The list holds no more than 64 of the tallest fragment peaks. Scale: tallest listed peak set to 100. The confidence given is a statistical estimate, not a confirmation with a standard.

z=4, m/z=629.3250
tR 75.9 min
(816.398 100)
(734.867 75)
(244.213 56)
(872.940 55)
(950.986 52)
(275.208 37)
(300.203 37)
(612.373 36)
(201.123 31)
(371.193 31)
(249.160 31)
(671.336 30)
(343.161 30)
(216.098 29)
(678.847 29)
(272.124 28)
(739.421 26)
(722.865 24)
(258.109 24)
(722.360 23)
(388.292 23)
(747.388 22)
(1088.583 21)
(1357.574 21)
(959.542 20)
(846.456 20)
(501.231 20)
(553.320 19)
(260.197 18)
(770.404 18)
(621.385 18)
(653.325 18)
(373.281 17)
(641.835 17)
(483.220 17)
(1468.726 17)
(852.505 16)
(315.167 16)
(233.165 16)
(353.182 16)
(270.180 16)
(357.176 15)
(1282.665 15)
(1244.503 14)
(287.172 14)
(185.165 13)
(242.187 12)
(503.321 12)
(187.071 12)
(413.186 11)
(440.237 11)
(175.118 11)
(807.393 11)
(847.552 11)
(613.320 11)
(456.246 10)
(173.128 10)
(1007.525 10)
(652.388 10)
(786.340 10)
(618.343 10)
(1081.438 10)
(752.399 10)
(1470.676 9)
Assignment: SAGVDAIGVLYGEGHELVEDDIKK 99%
Modifications: none
Formula: C110H176N28O39
Monoisotopic mass: 2513.2649 Da
Mass error: +2.4 ppm
Bonds covered: 18 of 23
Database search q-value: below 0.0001
Source protein: Haloacid dehalogenase-like hydrolase domain-containing protein (EHI_193490, C4M4V1)
Location: 181-204
Observed mass: 2513.271 Da
Residues whose order the peaks leave open: S1-G3, D5-A6, G12-E13
Fragment annotation:
187.071	int. DA
216.098	b3
242.187	int. IK
270.180	int. IGV
272.124	int. GVD
275.208	y2
287.172	a4
315.167	b4
343.161	int. AGVD
357.176	int. DAIG
388.292	y3
483.220	b6-H2O
501.231	b6
503.321	y4
613.320	y10²⁺
618.343	y5
641.835	y11²⁺
653.325	b8-H2O
671.336	b8
734.867	y13²⁺
747.388	y6
752.399	b9-H2O
770.404	b9
807.393	y14-H2O²⁺
816.398	y14²⁺
846.456	y7
872.940	y15²⁺
950.986	y17²⁺
959.542	y8
1007.525	y18²⁺
1088.583	y9
1282.665	y11
1468.726	y13

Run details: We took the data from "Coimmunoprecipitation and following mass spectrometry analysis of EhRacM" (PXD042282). Sample origin: Entamoeba histolytica HM-1:IMSS. Sample conditions: strain: HM-1:IMSS; material: trophozoites; genotype: empty vector (pEhEx-HA mock); treatment: DSP crosslinking; medium: BIS medium; extract: anti-HA co-immunoprecipitation eluate. The peptides result from digestion with trypsin. Data were collected on Orbitrap Fusion Lumos.